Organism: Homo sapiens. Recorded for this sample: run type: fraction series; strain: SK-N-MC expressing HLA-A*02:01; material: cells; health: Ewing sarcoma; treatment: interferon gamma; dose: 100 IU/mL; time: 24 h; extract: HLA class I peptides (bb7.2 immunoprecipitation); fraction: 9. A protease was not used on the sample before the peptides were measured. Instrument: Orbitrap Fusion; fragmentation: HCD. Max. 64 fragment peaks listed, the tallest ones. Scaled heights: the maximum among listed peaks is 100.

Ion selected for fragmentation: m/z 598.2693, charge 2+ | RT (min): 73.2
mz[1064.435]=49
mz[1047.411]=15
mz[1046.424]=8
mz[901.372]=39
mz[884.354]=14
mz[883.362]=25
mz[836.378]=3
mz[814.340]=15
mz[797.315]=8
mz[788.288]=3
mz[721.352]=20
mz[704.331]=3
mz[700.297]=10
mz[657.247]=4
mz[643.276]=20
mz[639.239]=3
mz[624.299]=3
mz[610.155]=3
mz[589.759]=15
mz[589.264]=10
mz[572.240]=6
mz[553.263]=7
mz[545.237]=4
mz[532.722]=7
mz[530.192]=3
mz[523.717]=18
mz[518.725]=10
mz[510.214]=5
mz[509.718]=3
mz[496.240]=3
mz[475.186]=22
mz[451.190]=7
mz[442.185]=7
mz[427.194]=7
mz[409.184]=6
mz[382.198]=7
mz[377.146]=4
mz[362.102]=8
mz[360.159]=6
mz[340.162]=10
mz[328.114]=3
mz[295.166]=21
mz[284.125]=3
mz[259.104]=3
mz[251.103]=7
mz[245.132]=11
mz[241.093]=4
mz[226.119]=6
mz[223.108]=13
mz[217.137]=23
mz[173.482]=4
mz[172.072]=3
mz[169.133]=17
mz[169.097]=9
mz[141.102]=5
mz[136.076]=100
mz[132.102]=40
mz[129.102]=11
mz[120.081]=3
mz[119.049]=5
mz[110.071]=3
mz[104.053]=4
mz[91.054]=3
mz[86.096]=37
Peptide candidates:
#1 IMDDPAGNSYL 99%
PTMs: none
Chemical formula: C51H78N12O19S
Calculated monoisotopic mass: 1194.5227 Da
Matched intensity: 83%
Bond coverage: 9 of 10
Protein: Zinc finger protein ZPR1 (ZPR1, O75312)
Species: Homo sapiens
Stretches of unproven order: I1-M2
Peak labels:
136.076	immonium Y
1064.435	b10
132.102	y1
901.372	b9
86.096	immonium L/I
883.362	b9-H2O
217.137	a2
475.186	b4
295.166	y2
721.352	y7
643.276	b6
814.340	b8
1047.411	b10-NH3
589.759	parent-NH3^2
884.354	b9-NH3
223.108	internal-SY-CO
245.132	b2
700.297	b7
589.264	parent-H2O^2
340.162	internal-PAGN
169.097	internal-PA
362.102	internal-MDD
797.315	b8-NH3
1046.424	b10-H2O
553.263	y5
427.194	internal-PAGNS
251.103	internal-SY
382.198	y3
226.119	internal-PAG
572.240	b5
360.159	b3
141.102	internal-PA-CO
241.093	internal-GNS-H2O
104.053	immonium M
836.378	y8
328.114	internal-DDP
704.331	y7-NH3
284.125	internal-DPA
172.072	internal-GN
259.104	internal-GNS
624.299	y6
496.240	y4